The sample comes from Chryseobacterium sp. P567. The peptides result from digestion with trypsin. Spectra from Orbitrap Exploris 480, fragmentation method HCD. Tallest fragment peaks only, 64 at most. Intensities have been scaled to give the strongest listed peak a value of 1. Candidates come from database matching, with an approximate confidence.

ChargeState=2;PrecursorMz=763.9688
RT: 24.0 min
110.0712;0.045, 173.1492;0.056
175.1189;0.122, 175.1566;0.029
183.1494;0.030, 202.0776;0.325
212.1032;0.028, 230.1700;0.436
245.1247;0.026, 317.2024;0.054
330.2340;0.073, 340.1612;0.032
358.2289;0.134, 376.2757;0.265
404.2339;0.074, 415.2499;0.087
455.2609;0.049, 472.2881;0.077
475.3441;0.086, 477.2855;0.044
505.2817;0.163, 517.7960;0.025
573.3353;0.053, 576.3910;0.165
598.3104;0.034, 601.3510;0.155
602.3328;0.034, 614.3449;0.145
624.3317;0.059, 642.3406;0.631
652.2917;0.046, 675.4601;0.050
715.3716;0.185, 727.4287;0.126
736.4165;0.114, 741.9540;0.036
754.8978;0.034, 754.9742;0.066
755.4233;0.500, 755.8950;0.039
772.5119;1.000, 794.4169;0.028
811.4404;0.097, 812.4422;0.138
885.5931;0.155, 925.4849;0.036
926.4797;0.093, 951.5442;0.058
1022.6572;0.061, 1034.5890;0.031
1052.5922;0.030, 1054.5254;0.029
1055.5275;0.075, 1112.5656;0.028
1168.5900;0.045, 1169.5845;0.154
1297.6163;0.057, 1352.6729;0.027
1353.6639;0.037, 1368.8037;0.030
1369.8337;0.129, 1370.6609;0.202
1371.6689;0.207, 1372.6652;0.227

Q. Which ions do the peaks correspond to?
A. 376.2757 y1; 475.3441 y2; 576.3910 y3; 675.4601 y4; 772.5119 y5; 885.5931 y6; 1022.6572 y7; 317.2024 b1; 404.2339 b2; 505.2817 b3; 642.3406 b4; 755.4233 b5; 951.5442 b7; 1052.5922 b8; 624.3317 b4-H2O; 1034.5890 b8-H2O; 517.7960 b8-H2O^2; 477.2855 a3; 614.3449 a4; 727.4287 a5; 110.0712 imm. H; 230.1700 intact tag

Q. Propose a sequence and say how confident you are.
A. {"[TMT6plex]-SSTHLPVTVK[TMT6plex]": "99%"}

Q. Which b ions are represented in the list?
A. b1, b2, b3, b4, b5, b7 and b8.

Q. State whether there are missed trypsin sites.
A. No.